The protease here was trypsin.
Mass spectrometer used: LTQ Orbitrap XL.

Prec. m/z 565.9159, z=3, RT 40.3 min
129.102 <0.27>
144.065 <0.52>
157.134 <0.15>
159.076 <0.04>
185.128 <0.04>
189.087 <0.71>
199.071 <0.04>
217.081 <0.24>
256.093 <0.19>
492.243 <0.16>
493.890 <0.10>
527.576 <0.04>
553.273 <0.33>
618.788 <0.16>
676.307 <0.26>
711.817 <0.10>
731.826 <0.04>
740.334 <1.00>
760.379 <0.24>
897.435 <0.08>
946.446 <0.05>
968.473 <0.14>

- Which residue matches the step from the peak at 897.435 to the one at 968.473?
  A residue mass of 71.037, that of alanine (A), matches the observed gap of 71.038.

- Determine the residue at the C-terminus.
  R = arginine.

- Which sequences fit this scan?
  {"DTGADMHANYKETSR": "99%"}

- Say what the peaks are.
  int TG: 159.08
a2: 189.09
b2-H2O: 199.07
b2: 217.08
b3-H2O: 256.09
y4: 492.24
y13^3: 493.89
y14^3: 527.58
y9^2: 553.27
y10^2: 618.79
y11^2: 676.31
y12^2: 711.82
y13-NH3^2: 731.83
y13^2: 740.33
y7: 897.44
y8: 968.47